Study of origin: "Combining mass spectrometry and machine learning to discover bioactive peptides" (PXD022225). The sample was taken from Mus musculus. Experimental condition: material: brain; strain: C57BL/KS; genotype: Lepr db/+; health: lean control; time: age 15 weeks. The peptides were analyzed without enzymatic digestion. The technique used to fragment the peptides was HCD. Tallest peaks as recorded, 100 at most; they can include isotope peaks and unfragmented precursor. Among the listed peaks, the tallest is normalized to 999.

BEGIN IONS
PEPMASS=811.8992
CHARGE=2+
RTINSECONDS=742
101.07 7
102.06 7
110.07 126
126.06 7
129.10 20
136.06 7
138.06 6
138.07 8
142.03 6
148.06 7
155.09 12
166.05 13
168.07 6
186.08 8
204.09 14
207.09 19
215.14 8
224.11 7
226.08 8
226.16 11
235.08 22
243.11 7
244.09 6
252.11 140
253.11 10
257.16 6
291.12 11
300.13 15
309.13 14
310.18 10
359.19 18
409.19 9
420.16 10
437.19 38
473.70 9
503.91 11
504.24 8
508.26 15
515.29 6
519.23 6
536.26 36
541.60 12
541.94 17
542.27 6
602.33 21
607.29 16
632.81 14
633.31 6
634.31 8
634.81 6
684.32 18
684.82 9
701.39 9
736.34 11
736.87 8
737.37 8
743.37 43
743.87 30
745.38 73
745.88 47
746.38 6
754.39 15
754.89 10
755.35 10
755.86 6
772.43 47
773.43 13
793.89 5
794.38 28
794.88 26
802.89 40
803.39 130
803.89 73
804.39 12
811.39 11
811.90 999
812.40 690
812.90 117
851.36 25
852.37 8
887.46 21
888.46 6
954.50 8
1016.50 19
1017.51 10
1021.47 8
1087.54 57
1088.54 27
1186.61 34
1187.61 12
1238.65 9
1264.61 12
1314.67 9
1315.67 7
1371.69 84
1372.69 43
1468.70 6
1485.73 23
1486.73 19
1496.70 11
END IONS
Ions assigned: 359.19 -> y(3) +PKD | 515.29 -> y(4) +R | 602.33 -> y(5) +S | 701.39 -> y(6) +V | 772.43 -> y(7) +A | 887.46 -> y(8) +D | 1016.50 -> y(9) +E | 1087.54 -> y(10) +A | 1186.61 -> y(11) +V | 1314.67 -> y(12) +Q | 1371.69 -> y(13) +G | 1485.73 -> y(14) +N | 743.37 -> y(14)^2+ | 252.11 -> b(2) +HN | 309.13 -> b(3) +G | 437.19 -> b(4) +Q | 536.26 -> b(5) +V | 607.29 -> b(6) +A | 736.34 -> b(7) +E | 851.36 -> b(8) +D | 1021.47 -> b(10) +AV | 1264.61 -> b(12) +SR | 632.81 -> b(12)^2+ | 745.38 -> b(14)^2+ +PK | 1468.70 -> y(14)-17 | 235.08 -> b(2)-17 | 291.12 -> b(3)-18 | 420.16 -> b(4)-17 | 519.23 -> b(5)-17 | 736.87 -> b(14)-17^2+ | 224.11 -> a(2) | 409.19 -> a(4) | 508.26 -> a(5) | 802.89 -> precursor-18^2+ | 803.39 -> precursor-17^2+ | 811.90 -> precursor^2+ | 226.16 -> internal PK | 300.13 -> internal NGQ | 101.07 -> imm(Q) | 102.06 -> imm(E) | 110.07 -> imm(H) | 253.11 -> b(2) isotope | 633.31 -> b(12)^2+ isotope | 737.37 -> b(14)-17^2+ isotope | 743.87 -> y(14)^2+ isotope | 745.88 -> b(14)^2+ isotope | 746.38 -> b(14)^2+ 2nd isotope | 773.43 -> y(7) isotope | 803.89 -> precursor-17^2+ isotope | 804.39 -> precursor-17^2+ 2nd isotope | 812.40 -> precursor^2+ isotope | 812.90 -> precursor^2+ 2nd isotope | 852.37 -> b(8) isotope | 888.46 -> y(8) isotope | 1017.51 -> y(9) isotope | 1088.54 -> y(10) isotope | 1187.61 -> y(11) isotope | 1315.67 -> y(12) isotope | 1372.69 -> y(13) isotope | 1486.73 -> y(14) isotope
Proposed sequence: HNGQVAEDAVSRPKD
Est. probability: 0.99
Elemental formula: C66H107N23O25; Theoretical neutral mass: 1621.7808 Da; Precursor error: +1.8 ppm; Matched intensity: 89%; Bonds covered: 13 of 14; Source protein: Neurosecretory protein VGF (Vgf, Q0VGU4); Protein's organism: Mus musculus; Neutral mass: 1621.784 Da; Order taken from the database: P13-K14